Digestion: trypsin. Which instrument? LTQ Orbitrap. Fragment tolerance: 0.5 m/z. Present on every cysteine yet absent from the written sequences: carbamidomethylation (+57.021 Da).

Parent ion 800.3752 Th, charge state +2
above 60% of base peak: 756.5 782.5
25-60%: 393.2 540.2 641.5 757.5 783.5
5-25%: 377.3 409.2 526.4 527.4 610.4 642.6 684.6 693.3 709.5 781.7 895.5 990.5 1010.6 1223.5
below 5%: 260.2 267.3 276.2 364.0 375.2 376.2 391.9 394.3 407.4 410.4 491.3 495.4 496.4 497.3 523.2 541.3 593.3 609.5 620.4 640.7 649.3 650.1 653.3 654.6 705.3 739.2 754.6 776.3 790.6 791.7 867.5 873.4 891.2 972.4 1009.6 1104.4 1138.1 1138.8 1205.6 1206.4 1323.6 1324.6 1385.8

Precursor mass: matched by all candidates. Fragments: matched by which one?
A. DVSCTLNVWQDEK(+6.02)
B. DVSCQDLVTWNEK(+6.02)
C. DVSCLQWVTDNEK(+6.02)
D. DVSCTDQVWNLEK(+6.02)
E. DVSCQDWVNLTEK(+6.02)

Answer E: DVSCQDWVNLTEK(+6.02). Series b and y, matched ions: 5 for A, 9 for B, 4 for C, 5 for D and 13 for E.

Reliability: very high
What each peak is: y4+ 496.4, y5+ 610.4, y6+ 709.5, y7+ 895.5, y8+ 1010.6, y10++ 650.1, y11+ 1385.8, y11++ 693.3, b6+ 705.3, b8+ 990.5, b9+ 1104.4, y11-H2O++ 684.6, b7-H2O+ 873.4, b8-H2O+ 972.4